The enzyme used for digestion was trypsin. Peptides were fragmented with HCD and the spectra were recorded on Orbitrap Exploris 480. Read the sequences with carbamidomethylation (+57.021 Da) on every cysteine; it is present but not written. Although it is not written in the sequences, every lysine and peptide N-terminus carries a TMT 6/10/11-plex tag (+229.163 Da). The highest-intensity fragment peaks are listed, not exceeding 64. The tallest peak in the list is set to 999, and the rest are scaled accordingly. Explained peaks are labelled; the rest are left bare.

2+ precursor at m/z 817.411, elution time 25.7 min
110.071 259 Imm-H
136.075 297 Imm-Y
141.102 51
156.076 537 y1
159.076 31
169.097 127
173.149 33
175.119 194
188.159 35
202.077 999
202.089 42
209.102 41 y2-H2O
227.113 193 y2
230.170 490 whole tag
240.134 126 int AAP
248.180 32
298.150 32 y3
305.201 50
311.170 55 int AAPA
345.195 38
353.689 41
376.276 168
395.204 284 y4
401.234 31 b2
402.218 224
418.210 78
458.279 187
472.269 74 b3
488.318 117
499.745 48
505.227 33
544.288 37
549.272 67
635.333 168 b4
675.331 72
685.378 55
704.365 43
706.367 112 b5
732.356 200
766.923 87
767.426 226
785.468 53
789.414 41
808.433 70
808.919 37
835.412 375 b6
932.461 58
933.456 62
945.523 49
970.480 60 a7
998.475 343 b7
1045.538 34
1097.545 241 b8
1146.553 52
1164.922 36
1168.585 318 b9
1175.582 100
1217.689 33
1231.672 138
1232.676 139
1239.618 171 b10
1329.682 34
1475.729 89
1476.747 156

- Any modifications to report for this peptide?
  No.

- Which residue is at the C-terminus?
  H, histidine.

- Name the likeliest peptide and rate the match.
    GNAYAEYVAAPAAH	0.99

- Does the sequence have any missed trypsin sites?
  No missed cleavages.

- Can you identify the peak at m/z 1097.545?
  The peak at m/z 1097.545 is assigned to b8, which represents the first 8 residues (GNAYAEYV), charge 1+.

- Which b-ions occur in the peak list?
  b2, b3, b4, b5, b6, b7, b8, b9 and b10.